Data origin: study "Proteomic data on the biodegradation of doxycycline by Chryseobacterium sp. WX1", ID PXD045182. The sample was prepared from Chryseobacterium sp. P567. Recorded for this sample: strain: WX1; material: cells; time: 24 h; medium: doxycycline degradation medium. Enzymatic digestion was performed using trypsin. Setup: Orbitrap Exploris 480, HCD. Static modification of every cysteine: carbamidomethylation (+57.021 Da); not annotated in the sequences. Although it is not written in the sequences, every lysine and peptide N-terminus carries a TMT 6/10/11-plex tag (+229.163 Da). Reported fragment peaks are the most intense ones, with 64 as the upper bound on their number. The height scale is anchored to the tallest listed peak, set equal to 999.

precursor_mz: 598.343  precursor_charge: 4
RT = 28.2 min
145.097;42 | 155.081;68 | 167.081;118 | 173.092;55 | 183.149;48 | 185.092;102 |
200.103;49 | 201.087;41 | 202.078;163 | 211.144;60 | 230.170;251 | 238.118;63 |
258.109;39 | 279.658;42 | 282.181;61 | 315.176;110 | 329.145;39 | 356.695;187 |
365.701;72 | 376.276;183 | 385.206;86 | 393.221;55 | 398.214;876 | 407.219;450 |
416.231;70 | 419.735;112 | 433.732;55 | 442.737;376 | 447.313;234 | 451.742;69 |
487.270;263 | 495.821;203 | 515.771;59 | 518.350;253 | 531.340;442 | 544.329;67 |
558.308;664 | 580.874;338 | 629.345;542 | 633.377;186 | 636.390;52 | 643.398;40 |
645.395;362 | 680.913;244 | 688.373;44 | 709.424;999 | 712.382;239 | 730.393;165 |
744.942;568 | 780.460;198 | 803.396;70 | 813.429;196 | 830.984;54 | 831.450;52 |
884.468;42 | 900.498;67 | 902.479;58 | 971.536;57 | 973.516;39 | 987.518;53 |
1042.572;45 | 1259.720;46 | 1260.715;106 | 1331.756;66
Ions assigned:
mz,ion
376.276,y1
447.313,y2
518.350,y3
633.377,y4
495.821,y5^2
531.340,y6^2
580.874,y7^2
645.395,y8^2
680.913,y9^2
709.424,y10^2
744.942,y11^2
780.460,y12^2
830.984,y13^2
416.231,b2
487.270,b3
558.308,b4
629.345,b5
730.393,b6
902.479,b8
973.516,b9
636.390,y8-H2O^2
712.382,b6-H2O
813.429,b7-H2O
884.468,b8-H2O
145.097,int. AT-CO
155.081,int. AT-H2O
173.092,int. AT
200.103,int. AAG
201.087,int. AE
258.109,int. GAE
329.145,int. AGAE
544.329,int. AKD
643.398,int. VAKD
230.170,cleaved tag
Interpretation: DAAAATTAAGAEVAKDAAK
Reliability: almost certain
Order not fixed by the main ion series: D1-A2